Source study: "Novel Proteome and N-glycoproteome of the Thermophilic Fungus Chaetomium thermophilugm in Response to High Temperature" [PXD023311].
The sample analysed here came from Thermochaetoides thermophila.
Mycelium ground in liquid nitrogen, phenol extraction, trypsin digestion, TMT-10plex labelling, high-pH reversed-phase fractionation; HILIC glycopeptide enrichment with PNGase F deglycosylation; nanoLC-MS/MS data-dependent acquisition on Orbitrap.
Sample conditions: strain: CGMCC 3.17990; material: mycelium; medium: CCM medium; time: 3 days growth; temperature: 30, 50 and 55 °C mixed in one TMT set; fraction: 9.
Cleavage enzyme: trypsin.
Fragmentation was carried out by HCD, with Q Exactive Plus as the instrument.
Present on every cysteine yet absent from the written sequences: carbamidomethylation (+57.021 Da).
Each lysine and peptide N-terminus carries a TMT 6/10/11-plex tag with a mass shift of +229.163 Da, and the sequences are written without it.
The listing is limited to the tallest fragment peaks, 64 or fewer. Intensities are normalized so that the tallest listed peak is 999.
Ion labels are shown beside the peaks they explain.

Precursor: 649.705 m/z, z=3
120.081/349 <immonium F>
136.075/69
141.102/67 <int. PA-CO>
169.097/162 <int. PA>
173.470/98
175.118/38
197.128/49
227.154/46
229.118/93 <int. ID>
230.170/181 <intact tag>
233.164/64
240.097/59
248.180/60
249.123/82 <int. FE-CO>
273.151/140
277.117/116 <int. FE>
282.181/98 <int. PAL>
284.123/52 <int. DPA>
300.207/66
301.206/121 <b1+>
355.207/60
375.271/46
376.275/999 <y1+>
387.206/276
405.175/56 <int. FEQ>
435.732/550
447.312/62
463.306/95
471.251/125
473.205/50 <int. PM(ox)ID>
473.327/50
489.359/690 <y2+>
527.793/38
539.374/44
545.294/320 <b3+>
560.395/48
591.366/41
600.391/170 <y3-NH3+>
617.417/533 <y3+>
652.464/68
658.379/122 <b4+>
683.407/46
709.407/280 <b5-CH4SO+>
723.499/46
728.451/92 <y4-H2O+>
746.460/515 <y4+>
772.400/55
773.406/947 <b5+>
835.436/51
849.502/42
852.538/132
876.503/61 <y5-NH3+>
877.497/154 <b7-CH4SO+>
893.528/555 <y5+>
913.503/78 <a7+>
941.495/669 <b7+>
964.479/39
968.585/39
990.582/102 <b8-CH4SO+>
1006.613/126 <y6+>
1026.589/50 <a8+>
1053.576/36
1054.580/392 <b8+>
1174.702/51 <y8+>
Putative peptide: APM(ox)IDPALFEQLK
Assignment confidence: secure, 99%
Next best: n/a
Intensity explained: 76% | Bond coverage: 10 of 12 | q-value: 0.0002 | Protein: Putative sequence-specific DNA binding protein (CTHT_0052830, G0SDS6) | Order not fixed by the main ion series: P2-M3, P6-A7